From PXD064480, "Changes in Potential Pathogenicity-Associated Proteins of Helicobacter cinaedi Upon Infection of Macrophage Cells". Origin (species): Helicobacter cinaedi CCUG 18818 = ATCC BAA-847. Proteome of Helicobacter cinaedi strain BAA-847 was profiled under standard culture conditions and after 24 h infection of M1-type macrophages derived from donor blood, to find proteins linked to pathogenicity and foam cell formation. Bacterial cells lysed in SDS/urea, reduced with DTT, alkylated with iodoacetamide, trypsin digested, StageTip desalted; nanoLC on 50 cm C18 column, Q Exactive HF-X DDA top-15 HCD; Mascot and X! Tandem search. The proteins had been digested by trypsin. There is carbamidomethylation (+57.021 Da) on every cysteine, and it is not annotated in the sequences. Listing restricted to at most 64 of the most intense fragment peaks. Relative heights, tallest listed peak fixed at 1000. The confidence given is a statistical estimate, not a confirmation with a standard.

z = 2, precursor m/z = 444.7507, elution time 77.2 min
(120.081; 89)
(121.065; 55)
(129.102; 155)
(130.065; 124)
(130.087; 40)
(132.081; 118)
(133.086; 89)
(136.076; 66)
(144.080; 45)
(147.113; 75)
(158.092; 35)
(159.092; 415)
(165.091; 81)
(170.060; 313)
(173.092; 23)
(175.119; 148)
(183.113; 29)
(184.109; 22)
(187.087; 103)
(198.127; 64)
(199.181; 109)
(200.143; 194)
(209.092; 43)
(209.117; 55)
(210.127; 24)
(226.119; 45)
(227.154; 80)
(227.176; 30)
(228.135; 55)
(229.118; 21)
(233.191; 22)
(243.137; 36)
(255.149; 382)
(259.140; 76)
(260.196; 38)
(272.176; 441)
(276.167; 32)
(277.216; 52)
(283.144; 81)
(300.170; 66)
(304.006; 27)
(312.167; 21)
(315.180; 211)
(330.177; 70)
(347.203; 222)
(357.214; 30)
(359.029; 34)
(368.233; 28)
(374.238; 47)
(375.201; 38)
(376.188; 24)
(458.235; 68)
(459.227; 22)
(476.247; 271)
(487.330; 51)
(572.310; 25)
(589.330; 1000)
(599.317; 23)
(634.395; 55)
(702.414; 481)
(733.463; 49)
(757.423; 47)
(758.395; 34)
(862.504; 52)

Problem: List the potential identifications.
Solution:
1. WLLEATR (high)

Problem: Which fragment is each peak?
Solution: 175.119 y1; 276.167 y2; 347.203 y3; 476.247 y4; 589.330 y5; 702.414 y6; 300.170 b2; 158.092 y1-NH3; 259.140 y2-NH3; 330.177 y3-NH3; 458.235 y4-H2O; 572.310 y5-NH3; 272.176 a2; 173.092 AT internal; 159.092 immonium W
Likely interfering peptide: ILNKEVFINIK [z=3] - 147.113 y1; 227.176 b2; 260.196 y2; 374.238 y3; 634.395 y5; 733.463 y6; 862.504 y7